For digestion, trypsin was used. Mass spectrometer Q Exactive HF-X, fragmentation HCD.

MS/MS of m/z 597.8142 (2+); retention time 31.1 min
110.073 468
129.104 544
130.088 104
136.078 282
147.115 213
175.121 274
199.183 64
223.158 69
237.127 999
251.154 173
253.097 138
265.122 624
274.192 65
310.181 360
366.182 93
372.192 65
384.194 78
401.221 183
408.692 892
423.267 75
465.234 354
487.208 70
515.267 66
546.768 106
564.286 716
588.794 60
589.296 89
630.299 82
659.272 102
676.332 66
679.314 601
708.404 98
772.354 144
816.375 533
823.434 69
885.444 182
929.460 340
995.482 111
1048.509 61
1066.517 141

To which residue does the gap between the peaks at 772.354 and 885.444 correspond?
The gap is 113.090, which matches leucine or isoleucine (L/I), residue mass 113.084.

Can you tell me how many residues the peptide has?
11 residues.

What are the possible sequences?
KAGDN[+0.9840]GDIIYK
Assignment confidence: 98%

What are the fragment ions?
147.115 → y(1)
310.181 → y(2)
423.267 → y(3)
708.404 → y(6)
823.434 → y(7)
995.482 → y(9)
1066.517 → y(10)
372.192 → b(4)
659.272 → b(7)
772.354 → b(8)
885.444 → b(9)
1048.509 → b(10)
129.104 → y(1)-H2O
130.088 → y(1)-NH3
589.296 → parent-NH3²⁺
136.078 → imm(Y)

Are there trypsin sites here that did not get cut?
1 missed, following K1.